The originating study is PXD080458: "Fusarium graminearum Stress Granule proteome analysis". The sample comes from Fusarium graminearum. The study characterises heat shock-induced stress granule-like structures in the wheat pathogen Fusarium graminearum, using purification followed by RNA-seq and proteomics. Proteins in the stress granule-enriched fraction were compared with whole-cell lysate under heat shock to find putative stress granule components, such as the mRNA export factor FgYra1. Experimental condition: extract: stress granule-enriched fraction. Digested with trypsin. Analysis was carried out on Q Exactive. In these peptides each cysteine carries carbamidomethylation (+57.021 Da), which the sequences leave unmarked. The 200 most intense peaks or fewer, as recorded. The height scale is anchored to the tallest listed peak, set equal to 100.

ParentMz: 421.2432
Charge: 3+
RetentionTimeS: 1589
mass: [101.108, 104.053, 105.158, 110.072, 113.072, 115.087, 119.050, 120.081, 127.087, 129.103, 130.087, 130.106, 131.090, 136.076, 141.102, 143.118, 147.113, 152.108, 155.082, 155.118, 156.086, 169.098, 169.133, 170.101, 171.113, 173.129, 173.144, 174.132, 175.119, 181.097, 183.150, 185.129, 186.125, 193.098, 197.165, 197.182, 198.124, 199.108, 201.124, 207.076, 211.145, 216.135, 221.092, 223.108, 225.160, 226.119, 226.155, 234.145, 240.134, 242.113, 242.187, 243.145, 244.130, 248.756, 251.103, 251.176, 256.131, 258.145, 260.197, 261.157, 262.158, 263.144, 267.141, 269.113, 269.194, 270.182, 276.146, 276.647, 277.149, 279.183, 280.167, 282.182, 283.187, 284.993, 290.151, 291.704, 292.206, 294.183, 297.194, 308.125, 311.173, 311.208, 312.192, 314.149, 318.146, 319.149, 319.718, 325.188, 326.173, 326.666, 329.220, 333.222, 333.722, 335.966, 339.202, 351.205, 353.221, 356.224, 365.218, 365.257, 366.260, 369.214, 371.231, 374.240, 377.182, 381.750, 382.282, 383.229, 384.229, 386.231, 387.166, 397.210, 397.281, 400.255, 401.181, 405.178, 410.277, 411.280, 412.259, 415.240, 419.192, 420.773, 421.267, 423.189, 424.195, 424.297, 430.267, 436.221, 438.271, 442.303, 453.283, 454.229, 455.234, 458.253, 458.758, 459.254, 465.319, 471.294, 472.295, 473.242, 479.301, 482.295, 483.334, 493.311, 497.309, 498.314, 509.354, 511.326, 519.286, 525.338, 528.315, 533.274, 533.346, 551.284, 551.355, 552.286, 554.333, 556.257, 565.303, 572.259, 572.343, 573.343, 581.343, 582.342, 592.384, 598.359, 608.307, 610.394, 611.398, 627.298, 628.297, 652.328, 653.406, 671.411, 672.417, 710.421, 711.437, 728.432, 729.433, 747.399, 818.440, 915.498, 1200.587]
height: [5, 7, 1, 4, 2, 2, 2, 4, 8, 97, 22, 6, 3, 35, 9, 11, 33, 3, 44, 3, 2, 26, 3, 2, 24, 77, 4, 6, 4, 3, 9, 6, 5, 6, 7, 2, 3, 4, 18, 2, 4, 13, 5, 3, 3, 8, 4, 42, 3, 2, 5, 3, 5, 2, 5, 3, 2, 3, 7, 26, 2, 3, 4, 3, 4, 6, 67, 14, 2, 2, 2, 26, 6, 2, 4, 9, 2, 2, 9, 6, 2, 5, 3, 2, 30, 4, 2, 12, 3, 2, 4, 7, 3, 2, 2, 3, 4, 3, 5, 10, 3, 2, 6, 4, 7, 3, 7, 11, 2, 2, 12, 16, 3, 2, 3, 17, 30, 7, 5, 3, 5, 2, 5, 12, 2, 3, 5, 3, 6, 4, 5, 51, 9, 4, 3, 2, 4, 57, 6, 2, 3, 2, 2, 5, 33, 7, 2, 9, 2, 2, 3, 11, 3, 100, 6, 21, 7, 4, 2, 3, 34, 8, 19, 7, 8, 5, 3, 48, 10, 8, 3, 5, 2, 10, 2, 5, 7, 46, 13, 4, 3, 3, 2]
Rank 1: SLKPALTPGYSK
Confidence: very strong
Modified residues: none
Calculated mass: 1260.7078 Da
Precursor error: -0.0 ppm
Cleavages seen: 9 of 11
Protein's organism: Gibberella zeae
Precursor neutral mass: 1260.708 Da
Stretches of unproven order: S1-L2, P4-A5
Marked peaks: 147.113 y1 | 234.145 y2 | 397.210 y3 | 199.108 y3(2+) | 454.229 y4 | 551.284 y5 | 276.146 y5(2+) | 652.328 y6 | 326.666 y6(2+) | 201.124 b2 | 329.220 b3 | 497.309 b5 | 610.394 b6 | 711.437 b7 | 356.224 b7(2+) | 129.103 y1-18 | 130.087 y1-17 | 216.135 y2-18 | 436.221 y4-18 | 533.274 y5-18 | 267.141 y5-18(2+) | 747.399 y7-18 | 818.440 y8-18 | 915.498 y9-18 | 458.253 y9-18(2+) | 311.208 b3-18 | 312.192 b3-17 | 479.301 b5-18 | 592.384 b6-18 | 173.129 a2 | 415.240 parent-18(3+) | 127.087 int(PG-28) | 141.102 int(PA-28) | 155.082 int(PG) | 169.098 int(PA) | 185.129 int(AL) | 193.098 int(GY-28) | 221.092 int(GY) | 223.108 int(YS-28) | 226.155 int(KP) | 242.187 int(LK) | 251.103 int(YS) | 256.131 int(TPG) | 282.182 int(PAL) | 297.194 int(KPA) | 308.125 int(GYS) | 318.146 int(PGY) | 369.214 int(LTPG) | 383.229 int(PALT) | 405.178 int(PGYS) | 410.277 int(LKPA) | 419.192 int(TPGY) | 101.108 immonium K | 136.076 immonium Y | 130.106 y1-18 isotope | 131.090 y1-17 isotope | 156.086 int(PG) isotope | 170.101 int(PA) isotope | 174.132 a2 isotope | 276.647 y5(2+) isotope | 277.149 y5(2+) 2nd isotope | 283.187 int(PAL) isotope | 319.149 int(PGY) isotope | 384.229 int(PALT) isotope | 411.280 int(LKPA) isotope | 455.234 y4 isotope | 458.758 y9-18(2+) isotope | 498.314 b5 isotope | 552.286 y5 isotope | 611.398 b6 isotope